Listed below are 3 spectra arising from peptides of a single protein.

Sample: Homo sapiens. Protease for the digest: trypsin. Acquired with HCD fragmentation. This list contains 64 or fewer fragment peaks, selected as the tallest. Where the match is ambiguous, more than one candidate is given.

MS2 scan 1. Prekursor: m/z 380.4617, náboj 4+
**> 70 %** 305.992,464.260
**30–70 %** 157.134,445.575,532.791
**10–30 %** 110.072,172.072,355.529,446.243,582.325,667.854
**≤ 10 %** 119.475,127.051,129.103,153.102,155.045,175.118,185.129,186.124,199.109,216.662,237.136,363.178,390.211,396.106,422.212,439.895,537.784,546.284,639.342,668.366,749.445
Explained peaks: y(8)++ at 464.260; y(9)++ at 532.791; a(2) at 157.134; y(12)+++ at 445.575; y(10)++ at 582.325; y(12)++ at 667.854; imm H at 110.072; y(9)+++ at 355.529; internal GN at 172.072; y(3) at 390.211; internal VH at 237.136; y(1) at 175.118; y(11)++ at 639.342; b(2) at 185.129
Peptide call: AIGNVHPRGVQSQR (0.99)

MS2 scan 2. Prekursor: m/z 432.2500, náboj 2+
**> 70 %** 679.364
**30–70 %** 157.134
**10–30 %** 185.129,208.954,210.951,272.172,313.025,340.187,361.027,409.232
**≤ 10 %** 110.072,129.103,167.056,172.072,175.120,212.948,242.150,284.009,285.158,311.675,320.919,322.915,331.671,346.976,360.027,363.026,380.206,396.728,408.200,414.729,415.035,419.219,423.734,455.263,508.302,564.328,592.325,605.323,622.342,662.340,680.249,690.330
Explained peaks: y(6) at 679.364; a(2) at 157.134; y(2) at 272.172; y(3) at 409.232; y(6)++ at 340.187; b(2) at 185.129; y(4) at 508.302; y(6)-NH3 at 662.340; y(7)++ at 396.728; y(5) at 622.342; internal GNVH at 408.200; y(1) at 175.120; b(3) at 242.150; b(6) at 592.325; imm H at 110.072; prec-NH3++ at 423.734; internal GN at 172.072; y(5)++ at 311.675; a(6) at 564.328; y(6)-NH3++ at 331.671; internal IGN at 285.158; b(5) at 455.263
Peptide call: AIGNVHPR (0.90)

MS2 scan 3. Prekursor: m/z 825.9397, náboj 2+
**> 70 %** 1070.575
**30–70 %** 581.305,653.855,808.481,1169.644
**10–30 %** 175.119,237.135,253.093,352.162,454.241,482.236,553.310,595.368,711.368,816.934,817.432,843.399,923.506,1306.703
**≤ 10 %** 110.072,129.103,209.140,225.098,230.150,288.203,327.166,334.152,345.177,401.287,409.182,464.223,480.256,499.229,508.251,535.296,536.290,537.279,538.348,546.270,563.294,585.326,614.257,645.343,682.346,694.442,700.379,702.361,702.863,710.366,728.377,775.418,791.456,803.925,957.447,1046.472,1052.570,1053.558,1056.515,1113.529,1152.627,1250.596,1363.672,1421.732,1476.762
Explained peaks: y(9) at 1070.575; y(10) at 1169.644; y(7) at 808.481; y(11)++ at 653.855; b(5) at 581.305; y(12)++ at 711.368; y(8) at 923.506; prec-NH3++ at 817.432; y(5) at 595.368; internal DH at 253.093; b(4) at 482.236; prec-H2O++ at 816.934; a(5) at 553.310; internal DHV at 352.162; y(1) at 175.119; b(7) at 843.399; internal HV at 237.135; a(4) at 454.241; y(11) at 1306.703; y(12) at 1421.732; y(3) at 401.287; internal HV-CO at 209.140; b(3) at 345.177; y(6) at 694.442; b(6) at 728.377; imm H at 110.072; b(3)-H2O at 327.166; y(4) at 538.348; y(2) at 288.203; b(5)-H2O at 563.294; b(9) at 1056.515; b(2) at 230.150; b(13) at 1476.762; y(12)-H2O++ iso1 at 702.863; y(13)++ at 775.418; y(9)-NH3 at 1053.558; y(12)-H2O++ at 702.361; b(12) at 1363.672; b(4)-H2O at 464.223; b(11) at 1250.596; internal DHVF at 499.229; internal DH-CO at 225.098; a(6) at 700.379; b(8) at 957.447; b(10) at 1113.529; b(12)++ at 682.346; internal KDHV at 480.256; y(10)++ at 585.326; y(11)-NH3++ at 645.343; y(10)-NH3 at 1152.627; y(7)-NH3 at 791.456; y(9)-H2O at 1052.570; b(6)-H2O at 710.366
Peptide call: TKDHVFDNVGHLIR (0.99)

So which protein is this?
SHC-transforming protein 4 (SHC4, Q6S5L8).

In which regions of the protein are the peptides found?
AIGNVHPR (433-440), AIGNVHPRGVQSQR (433-446), TKDHVFDNVGHLIR (582-595).

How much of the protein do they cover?
The peptides include 28 of the 630 residues of the protein (4%).